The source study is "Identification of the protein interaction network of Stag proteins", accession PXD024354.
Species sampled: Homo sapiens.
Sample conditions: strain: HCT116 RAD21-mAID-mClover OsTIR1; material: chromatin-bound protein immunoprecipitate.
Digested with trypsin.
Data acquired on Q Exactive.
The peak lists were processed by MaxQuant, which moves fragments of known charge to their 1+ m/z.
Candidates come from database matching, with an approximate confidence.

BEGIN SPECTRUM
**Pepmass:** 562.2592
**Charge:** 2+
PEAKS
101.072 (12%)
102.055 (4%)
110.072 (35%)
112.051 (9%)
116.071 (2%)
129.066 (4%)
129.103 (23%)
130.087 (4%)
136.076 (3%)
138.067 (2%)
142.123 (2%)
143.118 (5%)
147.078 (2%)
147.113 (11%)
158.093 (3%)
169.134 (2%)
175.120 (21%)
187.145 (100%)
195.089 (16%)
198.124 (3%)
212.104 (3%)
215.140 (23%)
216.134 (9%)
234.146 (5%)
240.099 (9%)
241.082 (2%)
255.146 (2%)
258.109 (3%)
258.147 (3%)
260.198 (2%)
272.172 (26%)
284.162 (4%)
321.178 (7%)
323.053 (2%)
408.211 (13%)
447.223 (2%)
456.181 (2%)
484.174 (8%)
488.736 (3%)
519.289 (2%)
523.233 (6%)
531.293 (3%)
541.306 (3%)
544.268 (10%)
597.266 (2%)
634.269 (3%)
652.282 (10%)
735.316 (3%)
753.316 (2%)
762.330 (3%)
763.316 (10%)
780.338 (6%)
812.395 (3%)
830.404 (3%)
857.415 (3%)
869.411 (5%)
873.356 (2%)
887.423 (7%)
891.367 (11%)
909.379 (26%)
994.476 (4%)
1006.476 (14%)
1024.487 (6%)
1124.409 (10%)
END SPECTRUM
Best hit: TLEQEDSSSK
Conf.: confident, 99%
Mods: none
Formula: C44H74N12O22
Precursor mass error: -0.2 ppm
Intensity explained: 54%
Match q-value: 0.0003
Protein: Probable helicase senataxin (SETX, Q7Z333)
Position in protein: 2663-2672
Organism: Homo sapiens
Assignments: 101.072 immonium Q | 102.055 immonium E | 129.103 y_1-H2O | 130.087 y_1-NH3 | 147.113 y_1 | 187.145 a_2 | 215.140 b_2 | 216.134 y_2-H2O | 234.146 y_2 | 240.099 int EQ-H2O | 258.109 int EQ | 321.178 y_3 | 408.211 y_4 | 523.233 y_5 | 634.269 y_6-H2O | 652.282 y_6 | 762.330 y_7-H2O | 763.316 y_7-NH3 | 780.338 y_7 | 873.356 b_8-NH3 | 891.367 y_8-H2O | 909.379 y_8